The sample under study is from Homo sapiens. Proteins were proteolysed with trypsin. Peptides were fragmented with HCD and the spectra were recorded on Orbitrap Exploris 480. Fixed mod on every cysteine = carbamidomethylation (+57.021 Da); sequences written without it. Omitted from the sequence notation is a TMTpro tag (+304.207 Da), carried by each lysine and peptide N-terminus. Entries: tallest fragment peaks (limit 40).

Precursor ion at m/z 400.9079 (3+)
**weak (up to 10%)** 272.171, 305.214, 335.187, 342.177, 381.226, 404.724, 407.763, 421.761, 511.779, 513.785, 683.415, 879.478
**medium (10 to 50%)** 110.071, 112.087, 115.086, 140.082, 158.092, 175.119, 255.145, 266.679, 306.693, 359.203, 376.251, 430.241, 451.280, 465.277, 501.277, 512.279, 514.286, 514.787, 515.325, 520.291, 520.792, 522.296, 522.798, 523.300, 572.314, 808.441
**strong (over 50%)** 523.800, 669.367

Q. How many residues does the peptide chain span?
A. Residue count: 9.

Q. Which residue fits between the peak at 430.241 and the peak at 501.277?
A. Peak-to-peak difference 71.036; matches alanine (A), residue mass 71.037.

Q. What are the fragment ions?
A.
y1 +R 175.119
y2 +P 272.171
y3 +S 359.203
y4 +A 430.241
y5 +A 501.277
y6 +A 572.314
y7 +P 669.367
y7++ 335.187
b1 +A 376.251
b2++ +R 266.679
b6++ 421.761
b7++ +S 465.277
y1-NH3 158.092
y2-NH3 255.145
y3-NH3 342.177
y8-NH3 808.441
y8-NH3++ 404.724
b2-NH3 515.325
b3-NH3++ 306.693
b4-NH3 683.415
immonium R-NH3 112.087
cleaved tag 305.214

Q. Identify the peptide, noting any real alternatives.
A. ARPAAASPR
Certainty: confident, 99%

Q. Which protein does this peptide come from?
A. LEM domain-containing protein 2 (LEMD2, Q8NC56), residues 76 to 84.

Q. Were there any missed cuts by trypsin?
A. No missed cleavages.

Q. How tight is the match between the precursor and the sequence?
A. The calculated m/z is 400.9093, so the error is -3.4 ppm.